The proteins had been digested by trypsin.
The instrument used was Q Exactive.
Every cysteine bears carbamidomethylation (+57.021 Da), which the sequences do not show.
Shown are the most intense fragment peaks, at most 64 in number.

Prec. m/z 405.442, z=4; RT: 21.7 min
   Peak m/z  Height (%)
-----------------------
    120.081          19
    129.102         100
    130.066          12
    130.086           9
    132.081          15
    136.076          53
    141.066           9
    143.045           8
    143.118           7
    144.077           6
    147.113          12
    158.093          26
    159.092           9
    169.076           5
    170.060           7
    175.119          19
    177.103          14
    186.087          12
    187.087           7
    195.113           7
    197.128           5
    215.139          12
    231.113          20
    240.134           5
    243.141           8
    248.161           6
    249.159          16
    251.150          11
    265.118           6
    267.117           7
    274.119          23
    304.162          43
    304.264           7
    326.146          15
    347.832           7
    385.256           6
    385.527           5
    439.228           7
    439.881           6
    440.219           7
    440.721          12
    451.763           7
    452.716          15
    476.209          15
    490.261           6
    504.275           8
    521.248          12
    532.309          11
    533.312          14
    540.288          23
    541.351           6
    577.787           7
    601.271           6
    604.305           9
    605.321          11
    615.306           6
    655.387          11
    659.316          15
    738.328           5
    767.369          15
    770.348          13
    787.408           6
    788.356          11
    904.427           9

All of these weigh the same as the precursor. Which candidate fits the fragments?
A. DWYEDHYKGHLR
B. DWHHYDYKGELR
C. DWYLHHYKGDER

DWYLHHYKGDER (C). Matches among the b and y ions: 5 for A, 3 for B and 13 for C.

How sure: 99%
Peak labels: 136.08 (imm Y), 158.09 (y1-NH3), 159.09 (imm W), 175.12 (y1), 274.12 (a2), 304.16 (y2), 347.83 (y8(3+)), 385.53 (y9(3+)), 439.88 (y10(3+)), 440.22 (y10(3+) isotope), 452.72 (y7(2+)), 476.21 (y4), 521.25 (y8(2+)), 577.79 (y9(2+)), 604.31 (y5), 659.32 (y10(2+)), 767.37 (y6), 904.43 (y7)